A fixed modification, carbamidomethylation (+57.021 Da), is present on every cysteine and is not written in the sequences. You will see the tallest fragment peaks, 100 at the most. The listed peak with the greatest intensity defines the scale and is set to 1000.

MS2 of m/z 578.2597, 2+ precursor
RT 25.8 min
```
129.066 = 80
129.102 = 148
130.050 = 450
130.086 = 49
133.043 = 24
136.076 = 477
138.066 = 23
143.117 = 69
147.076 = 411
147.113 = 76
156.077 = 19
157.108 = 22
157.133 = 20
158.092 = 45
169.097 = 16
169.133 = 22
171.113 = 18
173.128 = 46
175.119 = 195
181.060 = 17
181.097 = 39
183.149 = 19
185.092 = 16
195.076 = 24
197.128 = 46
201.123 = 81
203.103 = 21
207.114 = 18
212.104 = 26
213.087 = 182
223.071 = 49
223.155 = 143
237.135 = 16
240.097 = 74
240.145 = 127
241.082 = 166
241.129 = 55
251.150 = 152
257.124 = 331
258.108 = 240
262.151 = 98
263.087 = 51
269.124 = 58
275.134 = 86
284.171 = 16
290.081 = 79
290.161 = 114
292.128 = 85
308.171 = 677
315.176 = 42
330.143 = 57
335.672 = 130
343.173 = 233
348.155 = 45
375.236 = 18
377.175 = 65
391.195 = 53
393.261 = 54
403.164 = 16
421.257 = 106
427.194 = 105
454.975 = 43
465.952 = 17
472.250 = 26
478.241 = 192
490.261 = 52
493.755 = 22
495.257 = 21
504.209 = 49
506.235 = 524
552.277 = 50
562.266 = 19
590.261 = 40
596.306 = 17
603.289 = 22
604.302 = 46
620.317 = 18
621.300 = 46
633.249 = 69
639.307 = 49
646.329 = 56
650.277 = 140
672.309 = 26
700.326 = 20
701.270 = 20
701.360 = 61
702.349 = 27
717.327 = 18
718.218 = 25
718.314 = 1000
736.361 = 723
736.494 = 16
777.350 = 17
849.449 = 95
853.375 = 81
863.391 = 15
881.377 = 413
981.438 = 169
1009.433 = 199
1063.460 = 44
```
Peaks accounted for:
- 129.066: y1-18
- 130.050: y1-17
- 136.076: immonium Y
- 147.076: y1
- 185.092: PD-28 internal
- 213.087: PD internal
- 257.124: y2-18
- 258.108: y2-17
- 275.134: y2
- 292.128: YQ internal
- 315.176: a3
- 343.173: b3
- 478.241: a4
- 504.209: PDYQ internal
- 506.235: b4
- 603.289: b5
- 633.249: y5-17
- 650.277: y5
- 718.314: b6
- 881.377: b7
- 981.438: a8
- 1009.433: b8
Peptide call: RGEYPDYQQ
Estimated probability: 0.99
Modified residues: none; Elemental formula: C50H70N14O18; Precursor error: +4.8 ppm; Matched intensity: 50%; Bond coverage: 6 of 8; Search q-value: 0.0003; Measured neutral mass: 1154.505 Da; Residues the ladder does not order: R1-E3

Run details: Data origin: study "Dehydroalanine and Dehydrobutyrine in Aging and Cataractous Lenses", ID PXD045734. The sample material stems from Homo sapiens. The sample: material: lens fiber cells; extract: urea-insoluble fraction; lens region: inner nucleus. The digestion used trypsin. Fragmentation: HCD; instrument: Q Exactive.